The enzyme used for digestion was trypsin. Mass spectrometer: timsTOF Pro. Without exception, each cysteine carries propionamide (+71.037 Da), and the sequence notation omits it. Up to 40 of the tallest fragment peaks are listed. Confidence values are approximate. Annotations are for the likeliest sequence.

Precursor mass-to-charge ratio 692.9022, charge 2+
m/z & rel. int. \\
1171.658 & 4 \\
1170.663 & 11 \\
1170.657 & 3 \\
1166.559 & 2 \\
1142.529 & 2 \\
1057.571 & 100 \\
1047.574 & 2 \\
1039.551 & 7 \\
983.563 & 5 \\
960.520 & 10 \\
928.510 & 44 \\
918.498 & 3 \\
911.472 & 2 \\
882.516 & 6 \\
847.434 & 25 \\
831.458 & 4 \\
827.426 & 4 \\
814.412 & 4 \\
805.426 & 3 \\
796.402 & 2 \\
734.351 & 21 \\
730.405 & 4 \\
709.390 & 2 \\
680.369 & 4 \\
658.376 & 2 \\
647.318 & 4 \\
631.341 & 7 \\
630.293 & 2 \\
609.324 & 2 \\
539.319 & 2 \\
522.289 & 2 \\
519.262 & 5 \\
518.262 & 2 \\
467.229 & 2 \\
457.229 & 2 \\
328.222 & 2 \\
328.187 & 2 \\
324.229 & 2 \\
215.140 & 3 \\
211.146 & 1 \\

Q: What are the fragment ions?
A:
- y4, 519.26
- y5 +Q, 647.32
- y6 +S, 734.35
- y7 +I, 847.43
- y8 +L, 960.52
- y9 +P, 1057.57
- y10 +I, 1170.66
- b2 +TI, 215.14
- b3 +I, 328.22
- y3-NH3, 328.19
- y5-NH3, 630.29
- y9-H2O, 1039.55
- internal IP, 211.15
- internal IIP, 324.23
- internal PLISQ, 539.32
- y10+i, 1171.66

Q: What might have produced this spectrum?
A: TIIPLISQCTPK
Conf.: near certain, 99%

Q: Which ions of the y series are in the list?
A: y4, y5, y6, y7, y8, y9 and y10.